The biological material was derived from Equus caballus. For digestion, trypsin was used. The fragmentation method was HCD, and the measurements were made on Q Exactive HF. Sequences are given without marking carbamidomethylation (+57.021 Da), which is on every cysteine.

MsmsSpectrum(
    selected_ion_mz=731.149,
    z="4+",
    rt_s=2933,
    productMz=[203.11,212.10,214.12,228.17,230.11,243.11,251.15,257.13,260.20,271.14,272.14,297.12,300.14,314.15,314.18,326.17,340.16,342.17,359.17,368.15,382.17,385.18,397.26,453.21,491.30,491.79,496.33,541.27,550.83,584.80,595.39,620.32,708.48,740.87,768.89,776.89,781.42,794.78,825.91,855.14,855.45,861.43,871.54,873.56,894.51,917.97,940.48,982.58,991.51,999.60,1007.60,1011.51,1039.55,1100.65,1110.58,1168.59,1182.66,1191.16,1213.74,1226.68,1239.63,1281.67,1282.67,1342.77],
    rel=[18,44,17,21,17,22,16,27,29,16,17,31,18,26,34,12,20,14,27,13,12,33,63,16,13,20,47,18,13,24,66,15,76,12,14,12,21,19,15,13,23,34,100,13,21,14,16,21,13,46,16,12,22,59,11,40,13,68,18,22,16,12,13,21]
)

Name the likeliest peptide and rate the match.
GVGGAQAPDIDRTELVELTQYLVVHLK
Certainty: 99%

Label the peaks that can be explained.
ion	m/z
y2	260.20
y3	397.26
y4	496.33
y5	595.39
y6	708.48
y7	871.54
y8	999.60
y9	1100.65
y9++	550.83
y10	1213.74
y11	1342.77
y20++	1191.16
y21++	1226.68
b3	214.12
b4	271.14
b7	541.27
b15++	740.87
y8-NH3	982.58
y8-NH3++	491.79
b6-NH3	453.21
b8-H2O	620.32
internal TQ-H2O	212.10
internal TQ	230.11
internal HL	251.15
internal GAQ	257.13
internal GGAQ	314.15
internal PDI	326.17